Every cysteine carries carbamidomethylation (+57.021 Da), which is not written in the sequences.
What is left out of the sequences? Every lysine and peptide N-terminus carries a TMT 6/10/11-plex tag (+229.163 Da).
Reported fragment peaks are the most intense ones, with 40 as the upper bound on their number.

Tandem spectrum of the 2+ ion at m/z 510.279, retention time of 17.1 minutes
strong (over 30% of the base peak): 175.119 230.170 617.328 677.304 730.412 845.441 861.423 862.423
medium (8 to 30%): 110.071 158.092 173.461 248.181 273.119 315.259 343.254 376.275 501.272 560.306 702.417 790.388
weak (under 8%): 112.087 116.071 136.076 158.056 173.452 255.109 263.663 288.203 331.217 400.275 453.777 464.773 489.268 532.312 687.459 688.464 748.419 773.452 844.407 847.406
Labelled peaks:
175.12,y1
677.30,y6
343.25,b1
400.28,b2
560.31,b3
617.33,b4
730.41,b5
845.44,b6
158.09,y1-NH3
273.12,y2-NH3
315.26,a1
532.31,a3
702.42,a5
501.27,precursor-H2O++
112.09,Imm-R-NH3
230.17,whole tag
What it could be:
- IGCGLDR - 99%
Modified residues: only the fixed ones; Molecular formula: C39[13C]4H75N12[15N]O13S; Bonds covered: 6 of 6; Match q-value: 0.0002; Source protein: ADP-ribose glycohydrolase OARD1 (OARD1, Q9Y530); Position in protein: 120-126; Organism: Homo sapiens; Measured neutral mass: 1018.543 Da

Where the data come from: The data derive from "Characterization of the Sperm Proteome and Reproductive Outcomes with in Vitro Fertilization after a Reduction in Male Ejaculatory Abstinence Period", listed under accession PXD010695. The origin of the sample is Homo sapiens. Conditions of this sample: material: sperm from semen; clinical group: normal. Peptides were generated by digestion with trypsin. MS/MS on Orbitrap Fusion, fragmentation by HCD.